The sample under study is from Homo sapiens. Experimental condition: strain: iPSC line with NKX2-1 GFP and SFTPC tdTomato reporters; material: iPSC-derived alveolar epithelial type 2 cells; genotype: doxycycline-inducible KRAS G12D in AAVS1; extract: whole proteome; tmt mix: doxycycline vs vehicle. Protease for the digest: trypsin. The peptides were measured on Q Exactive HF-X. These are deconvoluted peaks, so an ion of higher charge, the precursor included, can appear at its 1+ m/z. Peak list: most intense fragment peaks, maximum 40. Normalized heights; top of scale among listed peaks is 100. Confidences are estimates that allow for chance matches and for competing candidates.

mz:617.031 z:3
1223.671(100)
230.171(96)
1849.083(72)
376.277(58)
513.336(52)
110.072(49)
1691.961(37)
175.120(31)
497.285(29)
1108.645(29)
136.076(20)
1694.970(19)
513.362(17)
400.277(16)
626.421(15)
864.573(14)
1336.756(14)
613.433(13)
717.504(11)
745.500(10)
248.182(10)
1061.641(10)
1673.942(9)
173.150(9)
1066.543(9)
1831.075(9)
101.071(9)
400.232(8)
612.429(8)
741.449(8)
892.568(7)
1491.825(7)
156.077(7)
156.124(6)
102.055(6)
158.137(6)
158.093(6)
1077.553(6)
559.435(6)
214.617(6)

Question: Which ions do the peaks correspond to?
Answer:
y1 +K(tmt)	376.277
y2 +H	513.336
y3 +L	626.421
y4 +D	741.449
b3 +(tmt)-K(tmt)GT	745.500
b4 +F	892.568
b6 +TD	1108.645
b7 +D	1223.671
b8 +L	1336.756
a1	559.435
a3	717.504
a4	864.573
p	1849.083
imm H	110.072
cleaved tag	230.171

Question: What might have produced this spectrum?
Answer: (tmt)-K(tmt)GTFTDDLHK(tmt), very high

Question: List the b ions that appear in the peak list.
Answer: b3, b4, b6, b7 and b8.

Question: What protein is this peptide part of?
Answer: Serine/threonine-protein kinase WNK1 (WNK1, Q9H4A3), residues 2243 to 2252 (shared; other genes: 1).